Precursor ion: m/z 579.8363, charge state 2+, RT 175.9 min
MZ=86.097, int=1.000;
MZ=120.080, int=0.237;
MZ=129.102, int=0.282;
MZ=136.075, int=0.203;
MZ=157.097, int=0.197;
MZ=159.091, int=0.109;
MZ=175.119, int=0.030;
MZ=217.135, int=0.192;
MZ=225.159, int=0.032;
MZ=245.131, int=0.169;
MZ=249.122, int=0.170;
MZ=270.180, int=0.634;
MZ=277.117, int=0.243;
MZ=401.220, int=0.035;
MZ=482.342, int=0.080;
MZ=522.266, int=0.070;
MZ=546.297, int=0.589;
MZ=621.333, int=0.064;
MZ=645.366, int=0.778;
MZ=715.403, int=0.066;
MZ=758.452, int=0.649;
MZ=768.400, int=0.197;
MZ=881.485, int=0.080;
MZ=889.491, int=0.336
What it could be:
1. GVLMLVSLNGR	low, 50%
2. GVLMLVSINGR	low, 50%
Mass alone cannot separate the I and L versions.
Precursor neutral mass: 1157.658 Da
Explained peaks for the first candidate: 175.119 y1 +R | 546.297 y5 | 645.366 y6 +V | 758.452 y7 +L | 889.491 y8 +M | 157.097 b2 +GV | 270.180 b3 +L | 401.220 b4 +M | 129.102 a2 | 217.135 LM-CO internal | 245.131 LM internal | 86.097 imm L/I

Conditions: The sample was obtained from Pseudomonas putida KT2440. Peptides were produced with trypsin as the protease. The mass spectrometer was LTQ Orbitrap XL.